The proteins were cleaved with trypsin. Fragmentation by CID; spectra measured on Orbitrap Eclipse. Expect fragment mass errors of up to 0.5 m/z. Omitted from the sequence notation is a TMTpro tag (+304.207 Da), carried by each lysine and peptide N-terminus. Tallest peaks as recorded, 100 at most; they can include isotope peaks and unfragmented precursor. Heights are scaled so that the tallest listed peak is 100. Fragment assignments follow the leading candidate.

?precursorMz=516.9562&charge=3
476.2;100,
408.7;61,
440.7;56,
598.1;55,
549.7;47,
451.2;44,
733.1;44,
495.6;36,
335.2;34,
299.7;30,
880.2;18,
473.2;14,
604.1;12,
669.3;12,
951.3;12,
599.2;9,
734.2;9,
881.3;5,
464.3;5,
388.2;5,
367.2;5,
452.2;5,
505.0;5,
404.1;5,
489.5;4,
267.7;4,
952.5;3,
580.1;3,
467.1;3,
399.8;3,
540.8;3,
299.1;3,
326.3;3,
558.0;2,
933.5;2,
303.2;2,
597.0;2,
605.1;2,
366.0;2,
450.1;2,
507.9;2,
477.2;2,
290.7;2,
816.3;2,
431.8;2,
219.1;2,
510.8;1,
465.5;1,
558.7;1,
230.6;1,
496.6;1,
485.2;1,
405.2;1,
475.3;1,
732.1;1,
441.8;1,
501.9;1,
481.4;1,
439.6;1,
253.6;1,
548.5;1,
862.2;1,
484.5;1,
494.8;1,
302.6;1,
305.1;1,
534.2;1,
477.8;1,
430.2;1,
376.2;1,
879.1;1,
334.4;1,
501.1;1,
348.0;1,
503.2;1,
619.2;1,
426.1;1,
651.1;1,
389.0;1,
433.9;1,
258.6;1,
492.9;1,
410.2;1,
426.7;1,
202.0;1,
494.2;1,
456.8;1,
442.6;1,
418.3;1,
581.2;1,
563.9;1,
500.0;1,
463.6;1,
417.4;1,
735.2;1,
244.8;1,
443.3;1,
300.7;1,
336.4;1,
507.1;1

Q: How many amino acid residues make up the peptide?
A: The peptide is 8 residues long.

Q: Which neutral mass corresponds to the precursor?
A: First m/z − 1.00728, then × 3: 1547.847 Da.

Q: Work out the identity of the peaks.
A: 451.2 y1 +K; 598.1 y2 +M(+15.99); 299.7 y2++; 669.3 y3 +A; 335.2 y3++; 408.7 y4++ +F; 473.2 y5++ +E; 558.0 y7++ +AV; 505.0 b2 +EA; 604.1 b3 +V; 733.1 b4 +E; 367.2 b4++; 880.2 b5 +F; 440.7 b5++; 951.3 b6 +A; 476.2 b6++; 549.7 b7++ +M(+15.99); 580.1 y2-H2O; 467.1 b6-H2O++; 540.8 b7-H2O++; 452.2 y1 isotope; 581.2 y2-H2O isotope; 599.2 y2 isotope; 605.1 b3 isotope; 734.2 b4 isotope; 881.3 b5 isotope; 952.5 b6 isotope

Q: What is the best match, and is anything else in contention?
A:
* EAVEFAM(+15.99)K (very strong)

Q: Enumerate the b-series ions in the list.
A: b2, b3, b4, b5, b6 and b7.

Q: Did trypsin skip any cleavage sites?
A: No, none.

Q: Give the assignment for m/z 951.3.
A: The identity of the m/z 951.3 peak is b6: the first 6 residues (EAVEFA), charge 1+.